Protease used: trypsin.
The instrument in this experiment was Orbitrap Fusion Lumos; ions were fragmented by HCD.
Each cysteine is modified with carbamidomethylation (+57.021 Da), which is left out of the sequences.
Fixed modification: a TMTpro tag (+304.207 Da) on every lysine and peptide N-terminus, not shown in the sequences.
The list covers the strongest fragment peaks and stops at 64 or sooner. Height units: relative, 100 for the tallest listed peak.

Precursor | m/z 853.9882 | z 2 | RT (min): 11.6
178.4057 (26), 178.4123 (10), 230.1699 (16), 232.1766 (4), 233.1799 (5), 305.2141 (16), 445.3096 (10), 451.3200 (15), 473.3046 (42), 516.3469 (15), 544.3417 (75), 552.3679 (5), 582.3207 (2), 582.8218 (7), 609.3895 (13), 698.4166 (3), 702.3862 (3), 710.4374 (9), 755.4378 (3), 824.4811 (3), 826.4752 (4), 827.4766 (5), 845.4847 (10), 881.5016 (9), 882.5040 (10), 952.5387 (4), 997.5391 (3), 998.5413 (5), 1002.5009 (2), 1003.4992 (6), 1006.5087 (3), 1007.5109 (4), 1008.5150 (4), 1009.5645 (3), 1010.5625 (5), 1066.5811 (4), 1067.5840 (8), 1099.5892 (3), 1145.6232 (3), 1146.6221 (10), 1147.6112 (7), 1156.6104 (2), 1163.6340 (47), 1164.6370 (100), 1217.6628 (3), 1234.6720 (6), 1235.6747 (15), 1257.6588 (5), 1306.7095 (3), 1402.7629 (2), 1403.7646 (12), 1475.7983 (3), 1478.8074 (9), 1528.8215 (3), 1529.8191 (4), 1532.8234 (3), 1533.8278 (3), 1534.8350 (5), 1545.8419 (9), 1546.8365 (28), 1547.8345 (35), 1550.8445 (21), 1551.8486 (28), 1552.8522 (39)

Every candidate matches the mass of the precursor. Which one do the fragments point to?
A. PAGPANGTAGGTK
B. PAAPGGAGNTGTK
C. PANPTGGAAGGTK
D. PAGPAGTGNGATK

B fits best. Tally of matched b and y ions: 7 for A, 18 for B, 5 for C and 8 for D.

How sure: secure
Peak identities:
| m/z | ion |
|---|---|
| 451.32 | y(1) |
| 552.37 | y(2) |
| 609.39 | y(3) |
| 710.44 | y(4) |
| 824.48 | y(5) |
| 881.50 | y(6) |
| 952.54 | y(7) |
| 1009.56 | y(8) |
| 1066.58 | y(9) |
| 1163.63 | y(10) |
| 582.32 | y(10) 2+ |
| 1234.67 | y(11) |
| 473.30 | b(2) |
| 544.34 | b(3) |
| 698.42 | b(5) |
| 755.44 | b(6) |
| 826.48 | b(7) |
| 997.54 | b(9) |
| 1145.62 | y(10)-H2O |
| 445.31 | a(2) |
| 516.35 | a(3) |
| 305.21 | cleaved tag |
| 882.50 | y(6) iso1 |